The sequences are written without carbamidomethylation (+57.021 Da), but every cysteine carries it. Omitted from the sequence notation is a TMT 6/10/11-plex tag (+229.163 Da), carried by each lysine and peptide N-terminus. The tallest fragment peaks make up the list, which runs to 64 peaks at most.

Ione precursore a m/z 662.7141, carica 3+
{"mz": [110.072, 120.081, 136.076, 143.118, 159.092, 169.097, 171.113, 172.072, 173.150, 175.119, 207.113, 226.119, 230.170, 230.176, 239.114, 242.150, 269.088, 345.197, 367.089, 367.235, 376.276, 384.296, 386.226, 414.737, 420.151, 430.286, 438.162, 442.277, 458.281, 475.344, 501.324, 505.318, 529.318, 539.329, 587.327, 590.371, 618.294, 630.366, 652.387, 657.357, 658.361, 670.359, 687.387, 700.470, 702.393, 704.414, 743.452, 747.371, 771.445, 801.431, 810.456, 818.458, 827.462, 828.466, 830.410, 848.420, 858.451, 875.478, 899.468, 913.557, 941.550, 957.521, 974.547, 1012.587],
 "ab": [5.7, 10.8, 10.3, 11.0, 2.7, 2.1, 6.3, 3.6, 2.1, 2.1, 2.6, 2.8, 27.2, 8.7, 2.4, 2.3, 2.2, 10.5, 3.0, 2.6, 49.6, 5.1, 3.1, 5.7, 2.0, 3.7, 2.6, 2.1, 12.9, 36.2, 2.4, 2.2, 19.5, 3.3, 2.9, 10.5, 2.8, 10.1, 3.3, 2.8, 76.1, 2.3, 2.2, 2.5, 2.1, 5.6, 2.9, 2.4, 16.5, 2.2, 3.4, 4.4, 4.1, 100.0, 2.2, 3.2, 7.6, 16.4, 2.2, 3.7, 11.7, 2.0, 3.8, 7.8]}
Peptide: DLAEIGIAVGNNDVK
Estimated probability: 0.99
Mods: only the fixed ones
Chemical formula: C81[13C]8H150N20[15N]2O28
Theoretical neutral mass: 1985.1199 Da
Precursor mass error: +0.3 ppm
Matched intensity: 80%
From protein: Kinesin-1 heavy chain (KIF5B, P33176)
Location: 561-575
Protein's organism: Homo sapiens
Neutral mass: 1985.120 Da
Order not shown by the fragments: none
Marked peaks:
- y1, 376.276
- y2, 475.344
- y3, 590.371
- y4, 704.414
- y5, 818.458
- y6, 875.478
- y7, 974.547
- b1, 345.197
- b2, 458.281
- b3, 529.318
- b4, 658.361
- b5, 771.445
- b6, 828.466
- b7, 941.550
- b8, 1012.587
- y4-17, 687.387
- y5-17, 801.431
- y6-17, 858.451
- y7-17, 957.521
- b6-18, 810.456
- a2, 430.286
- a3, 501.324
- a4, 630.366
- a5, 743.452
- a7, 913.557
- internal-IG-28, 143.118
- internal-IG, 171.113
- internal-GN, 172.072
- internal-GIA, 242.150
- cleaved tag, 230.170

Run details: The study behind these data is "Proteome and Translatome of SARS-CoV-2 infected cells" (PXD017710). organism=Homo sapiens. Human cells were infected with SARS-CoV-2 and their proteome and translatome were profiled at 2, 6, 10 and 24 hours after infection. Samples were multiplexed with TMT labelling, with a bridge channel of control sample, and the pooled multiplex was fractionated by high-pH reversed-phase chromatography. Sample conditions: run type: fraction series; material: cells; fraction: 3. Peptides were generated by digestion with trypsin. The mass spectrometer used was Q Exactive HF, with HCD as the fragmentation method.